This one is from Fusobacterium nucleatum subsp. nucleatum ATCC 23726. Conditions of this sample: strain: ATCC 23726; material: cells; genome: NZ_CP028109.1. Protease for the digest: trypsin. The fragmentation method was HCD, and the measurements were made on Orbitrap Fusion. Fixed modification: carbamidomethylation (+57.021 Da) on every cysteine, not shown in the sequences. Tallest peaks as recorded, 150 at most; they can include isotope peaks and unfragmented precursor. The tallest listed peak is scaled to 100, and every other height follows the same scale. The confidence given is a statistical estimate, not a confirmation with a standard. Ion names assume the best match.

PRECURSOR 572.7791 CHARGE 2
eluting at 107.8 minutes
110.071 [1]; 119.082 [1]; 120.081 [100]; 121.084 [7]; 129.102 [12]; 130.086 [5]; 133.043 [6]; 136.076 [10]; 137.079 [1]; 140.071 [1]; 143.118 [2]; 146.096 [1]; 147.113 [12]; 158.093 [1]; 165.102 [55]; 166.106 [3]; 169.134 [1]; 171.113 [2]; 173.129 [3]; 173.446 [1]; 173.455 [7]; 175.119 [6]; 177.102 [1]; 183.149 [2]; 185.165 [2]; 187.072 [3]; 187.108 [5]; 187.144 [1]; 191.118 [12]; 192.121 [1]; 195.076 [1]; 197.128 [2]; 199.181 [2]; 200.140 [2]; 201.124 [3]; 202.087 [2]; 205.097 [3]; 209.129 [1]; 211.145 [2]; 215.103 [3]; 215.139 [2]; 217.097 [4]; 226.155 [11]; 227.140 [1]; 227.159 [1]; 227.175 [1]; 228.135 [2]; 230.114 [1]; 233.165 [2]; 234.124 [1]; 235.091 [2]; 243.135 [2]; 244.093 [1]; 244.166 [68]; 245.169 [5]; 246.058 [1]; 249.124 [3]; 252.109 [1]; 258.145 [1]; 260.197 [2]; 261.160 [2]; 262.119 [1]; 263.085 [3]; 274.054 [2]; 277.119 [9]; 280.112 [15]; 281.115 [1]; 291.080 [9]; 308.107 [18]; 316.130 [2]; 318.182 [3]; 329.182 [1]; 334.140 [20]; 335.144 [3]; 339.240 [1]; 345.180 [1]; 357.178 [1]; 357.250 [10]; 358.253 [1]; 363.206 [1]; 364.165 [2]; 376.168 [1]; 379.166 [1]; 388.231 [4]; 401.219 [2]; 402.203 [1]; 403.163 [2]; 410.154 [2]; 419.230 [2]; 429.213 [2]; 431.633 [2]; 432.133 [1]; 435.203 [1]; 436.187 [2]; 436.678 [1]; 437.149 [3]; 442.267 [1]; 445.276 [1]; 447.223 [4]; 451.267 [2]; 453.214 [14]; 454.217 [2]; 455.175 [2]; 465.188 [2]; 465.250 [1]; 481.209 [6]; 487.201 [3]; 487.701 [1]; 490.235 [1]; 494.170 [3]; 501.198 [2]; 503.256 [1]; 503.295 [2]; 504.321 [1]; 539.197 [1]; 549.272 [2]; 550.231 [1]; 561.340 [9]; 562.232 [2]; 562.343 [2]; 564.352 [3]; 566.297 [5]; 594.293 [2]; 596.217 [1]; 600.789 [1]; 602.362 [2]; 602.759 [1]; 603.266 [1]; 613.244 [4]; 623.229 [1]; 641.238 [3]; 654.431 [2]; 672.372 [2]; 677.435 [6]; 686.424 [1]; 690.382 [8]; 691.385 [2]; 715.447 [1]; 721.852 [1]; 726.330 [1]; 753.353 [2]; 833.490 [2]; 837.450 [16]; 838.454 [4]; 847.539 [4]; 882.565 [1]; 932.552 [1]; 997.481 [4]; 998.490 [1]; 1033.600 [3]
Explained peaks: 120.081 is immonium F, 121.084 is immonium F isotope, 129.102 is y1-H2O, 130.086 is y1-NH3, 133.043 is immonium C(cam), 147.113 is y1, 177.102 is internal-GF-CO, 183.149 is internal-LP-CO, 187.072 is internal-EG, 205.097 is internal-GF, 211.145 is internal-LP, 226.155 is y2-H2O, 227.140 is y2-NH3, 227.159 is y2-H2O isotope, 233.165 is internal-FL-CO, 244.166 is y2, 245.169 is y2 isotope, 249.124 is internal-FE-CO, 261.160 is internal-FL, 277.119 is internal-FE, 280.112 is a2, 281.115 is a2 isotope, 308.107 is b2, 316.130 is internal-FEG-H2O, 318.182 is internal-GFL, 334.140 is internal-FEG, 335.144 is internal-FEG isotope, 339.240 is y3-H2O, 357.250 is y3, 358.253 is y3 isotope, 419.230 is y7++, 437.149 is internal-CFE, 447.223 is internal-EGFL, 455.175 is b3, 481.209 is internal-FEGF, 490.235 is y8-H2O++, 494.170 is internal-CFEG, 504.321 is y4, 561.340 is y5, 562.343 is y5 isotope, 613.244 is a5, 623.229 is b5-H2O, 641.238 is b5, 672.372 is y6-H2O, 690.382 is y6, 691.385 is y6 isotope, 837.450 is y7, 838.454 is y7 isotope, 997.481 is y8, 998.490 is y8 isotope
Possible peptides:
1. FCFEGFLPK	99%
Mods: only the fixed ones; Elemental formula: C56H77N11O13S; Bonds covered: 8 of 8; Protein's organism: Fusobacterium nucleatum; Measured neutral mass: 1143.544 Da; Stretches of unproven order: none